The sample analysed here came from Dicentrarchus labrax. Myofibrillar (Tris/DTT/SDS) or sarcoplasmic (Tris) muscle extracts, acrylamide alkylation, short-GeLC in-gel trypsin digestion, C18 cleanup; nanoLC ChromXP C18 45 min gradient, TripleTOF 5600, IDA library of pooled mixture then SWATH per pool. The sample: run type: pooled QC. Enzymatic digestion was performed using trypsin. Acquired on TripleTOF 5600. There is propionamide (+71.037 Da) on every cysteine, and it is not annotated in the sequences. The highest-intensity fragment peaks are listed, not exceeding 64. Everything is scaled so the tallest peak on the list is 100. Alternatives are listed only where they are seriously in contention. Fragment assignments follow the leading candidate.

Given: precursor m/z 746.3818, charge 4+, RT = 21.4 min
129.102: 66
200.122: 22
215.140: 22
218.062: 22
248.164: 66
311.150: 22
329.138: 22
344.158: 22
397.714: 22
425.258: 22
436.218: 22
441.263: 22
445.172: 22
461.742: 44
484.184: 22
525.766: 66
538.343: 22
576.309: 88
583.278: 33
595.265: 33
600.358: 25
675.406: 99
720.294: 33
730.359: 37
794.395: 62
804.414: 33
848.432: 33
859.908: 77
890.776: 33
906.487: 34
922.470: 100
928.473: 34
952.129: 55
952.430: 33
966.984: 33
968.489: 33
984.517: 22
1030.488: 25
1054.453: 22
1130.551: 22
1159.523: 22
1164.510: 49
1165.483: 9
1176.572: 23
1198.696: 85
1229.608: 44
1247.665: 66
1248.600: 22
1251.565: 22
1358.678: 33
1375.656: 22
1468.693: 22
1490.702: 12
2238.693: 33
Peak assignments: [(129.102, "y1-H2O"), (215.140, "int. TL"), (248.164, "y2"), (397.714, "b7^2+"), (461.742, "b8^2+"), (525.766, "b9^2+"), (675.406, "y6"), (730.359, "y19^3+"), (804.414, "b14^2+"), (859.908, "b15-NH3^2+"), (890.776, "y23^3+"), (922.470, "b8"), (928.473, "y24^3+"), (952.129, "y25^3+"), (966.984, "y17^2+"), (968.489, "b17^2+"), (1247.665, "y11"), (1358.678, "y12-NH3")]
First choice: KALQESHQQTLDDLQAEEDKVNTLTK (good, 90%)
Modifications: none | Chemical formula: C125H208N36O48 | Theoretical neutral mass: 2981.4942 Da | Share of listed intensity explained: 46% | Cleavages seen: 11 of 25 | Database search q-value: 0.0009 | Neutral mass: 2981.498 Da